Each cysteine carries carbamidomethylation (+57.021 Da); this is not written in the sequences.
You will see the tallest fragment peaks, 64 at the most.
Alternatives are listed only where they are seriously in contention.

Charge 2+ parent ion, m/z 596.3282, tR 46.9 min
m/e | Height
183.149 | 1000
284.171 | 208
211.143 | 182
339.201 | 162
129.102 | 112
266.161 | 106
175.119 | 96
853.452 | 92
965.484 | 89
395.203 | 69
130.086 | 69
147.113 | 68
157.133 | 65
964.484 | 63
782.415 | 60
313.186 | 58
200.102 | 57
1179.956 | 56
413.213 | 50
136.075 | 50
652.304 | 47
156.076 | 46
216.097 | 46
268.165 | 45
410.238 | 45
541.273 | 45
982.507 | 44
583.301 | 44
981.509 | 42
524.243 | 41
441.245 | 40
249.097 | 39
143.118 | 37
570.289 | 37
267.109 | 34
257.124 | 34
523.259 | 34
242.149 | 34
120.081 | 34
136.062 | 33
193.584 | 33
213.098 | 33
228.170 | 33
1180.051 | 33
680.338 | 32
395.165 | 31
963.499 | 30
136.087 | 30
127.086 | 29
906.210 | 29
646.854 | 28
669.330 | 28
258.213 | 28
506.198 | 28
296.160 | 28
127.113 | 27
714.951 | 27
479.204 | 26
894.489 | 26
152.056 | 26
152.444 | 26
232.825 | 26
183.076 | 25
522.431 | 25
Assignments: 147.11 (y1 +K), 284.17 (y2 +H), 413.21 (y3 +E), 541.27 (y4 +Q), 669.33 (y5 +Q), 782.42 (y6 +L), 853.45 (y7 +A), 981.51 (y8 +Q), 211.14 (b2 +(+26)-AL), 339.20 (b3 +Q), 410.24 (b4 +A), 129.10 (y1-H2O), 130.09 (y1-NH3), 266.16 (y2-H2O), 395.20 (y3-H2O), 523.26 (y4-H2O), 524.24 (y4-NH3), 652.30 (y5-NH3), 963.50 (y8-H2O), 964.48 (y8-NH3), 183.15 (a2), 200.10 (int(QA)), 242.15 (int(LQ)), 249.10 (int(EH-H2O)), 257.12 (int(QQ)), 267.11 (int(EH)), 313.19 (int(LQA)), 395.17 (int(QEH)), 441.25 (int(QALQ)), 982.51 (y8 13C)
Putative peptide: (+26)-ALQALQQEHK
Estimated probability: 0.85
Mods: an acetaldehyde adduct on the N-terminus
Theoretical neutral mass: 1190.6408 Da
Explained intensity: 70%
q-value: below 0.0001
Organism: Homo sapiens
Precursor neutral mass: 1190.642 Da
Residues the ladder does not order: A1-L2

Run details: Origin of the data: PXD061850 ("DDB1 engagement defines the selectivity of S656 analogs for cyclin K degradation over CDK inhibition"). The sample derives from Homo sapiens. Conditions of this sample: strain: OCI-AML5; material: cells. Digestion enzyme: trypsin. Acquisition: HCD on Q Exactive HF.